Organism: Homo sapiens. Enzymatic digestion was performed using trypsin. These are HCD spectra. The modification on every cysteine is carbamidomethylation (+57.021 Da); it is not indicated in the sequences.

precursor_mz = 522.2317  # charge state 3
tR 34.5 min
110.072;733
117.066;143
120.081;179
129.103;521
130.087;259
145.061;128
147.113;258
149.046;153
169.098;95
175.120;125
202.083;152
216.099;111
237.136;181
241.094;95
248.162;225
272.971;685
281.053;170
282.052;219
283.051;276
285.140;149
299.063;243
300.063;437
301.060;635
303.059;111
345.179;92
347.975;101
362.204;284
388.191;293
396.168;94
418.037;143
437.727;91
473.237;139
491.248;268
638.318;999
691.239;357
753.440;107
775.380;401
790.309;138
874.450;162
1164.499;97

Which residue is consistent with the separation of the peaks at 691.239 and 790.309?
The step is 99.070; valine (V) has residue mass 99.068 and matches it.

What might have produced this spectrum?
[+42.0106]-GSNTCEVHFENTK (confident, 99%)

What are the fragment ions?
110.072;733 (imm. H)
117.066;143 (unknown)
120.081;179 (imm. F)
129.103;521 (y1-18)
130.087;259 (y1-17)
145.061;128 (unknown)
147.113;258 (y1)
149.046;153 (unknown)
169.098;95 (unknown)
175.120;125 (unknown)
202.083;152 (int. SN)
216.099;111 (int. NT)
237.136;181 (int. VH)
241.094;95 (unknown)
248.162;225 (y2)
272.971;685 (unknown)
281.053;170 (unknown)
282.052;219 (unknown)
283.051;276 (unknown)
285.140;149 (unknown)
299.063;243 (unknown)
300.063;437 (unknown)
301.060;635 (unknown)
303.059;111 (unknown)
345.179;92 (y3-17)
347.975;101 (unknown)
362.204;284 (y3)
388.191;293 (y6^2+)
396.168;94 (unknown)
418.037;143 (unknown)
437.727;91 (y7^2+)
473.237;139 (y4-18)
491.248;268 (y4)
638.318;999 (y5)
691.239;357 (b6)
753.440;107 (unknown)
775.380;401 (y6)
790.309;138 (b7)
874.450;162 (y7)
1164.499;97 (unknown)

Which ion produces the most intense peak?
It is y5 at m/z 638.318: the last 5 residues (FENTK), charge 1+.